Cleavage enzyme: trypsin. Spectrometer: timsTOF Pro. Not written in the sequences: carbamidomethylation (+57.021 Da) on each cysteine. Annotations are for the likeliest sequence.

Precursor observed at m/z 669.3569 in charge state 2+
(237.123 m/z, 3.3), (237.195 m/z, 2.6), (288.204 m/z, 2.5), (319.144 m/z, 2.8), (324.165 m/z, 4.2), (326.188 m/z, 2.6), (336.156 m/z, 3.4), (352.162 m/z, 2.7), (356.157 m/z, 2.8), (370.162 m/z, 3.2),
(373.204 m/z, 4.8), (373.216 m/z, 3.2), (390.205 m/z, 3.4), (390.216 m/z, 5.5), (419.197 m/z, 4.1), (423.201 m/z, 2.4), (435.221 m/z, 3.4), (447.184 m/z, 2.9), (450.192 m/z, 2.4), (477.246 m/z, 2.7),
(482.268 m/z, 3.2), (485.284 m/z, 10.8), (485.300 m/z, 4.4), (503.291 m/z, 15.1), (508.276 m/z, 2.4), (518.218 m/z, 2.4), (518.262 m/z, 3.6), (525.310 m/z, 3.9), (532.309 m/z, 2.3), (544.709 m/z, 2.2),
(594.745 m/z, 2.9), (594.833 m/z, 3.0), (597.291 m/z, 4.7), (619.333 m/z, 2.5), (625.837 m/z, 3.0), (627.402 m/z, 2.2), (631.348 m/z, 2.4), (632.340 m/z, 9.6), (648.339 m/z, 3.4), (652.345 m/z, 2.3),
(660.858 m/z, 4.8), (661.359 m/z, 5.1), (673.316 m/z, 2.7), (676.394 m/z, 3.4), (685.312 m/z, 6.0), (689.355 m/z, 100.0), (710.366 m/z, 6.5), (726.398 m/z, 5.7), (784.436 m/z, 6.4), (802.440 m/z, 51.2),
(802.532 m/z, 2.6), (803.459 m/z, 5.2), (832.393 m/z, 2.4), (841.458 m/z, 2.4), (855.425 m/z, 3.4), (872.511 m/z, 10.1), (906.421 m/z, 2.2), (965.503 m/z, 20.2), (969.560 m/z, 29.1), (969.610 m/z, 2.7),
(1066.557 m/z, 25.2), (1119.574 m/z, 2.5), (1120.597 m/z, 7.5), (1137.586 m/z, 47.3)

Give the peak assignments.
internal ATY at 336.156, b(4) at 373.204, y(3) at 390.205, internal VATY at 435.221, y(4)-H2O at 485.284, y(4) at 503.291, b(5)-H2O at 518.262, b(6)-H2O at 631.348, y(5) at 632.340, y(6) at 689.355, y(7)-H2O at 784.436, y(7) at 802.440, y(8) at 965.503, y(9) at 1066.557, y(10)-H2O at 1119.574, y(10) at 1137.586

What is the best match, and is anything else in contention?
TVATYLGEIQSR
Probability correct: 95%

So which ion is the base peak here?
The peak at m/z 689.355 is the ion y(6), which here means the last 6 residues (GEIQSR), charge 1+.

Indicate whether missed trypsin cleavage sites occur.
Missed sites: 0.

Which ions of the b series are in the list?
b4.

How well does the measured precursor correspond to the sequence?
Calculated m/z 669.3566 implies an error of +0.4 ppm.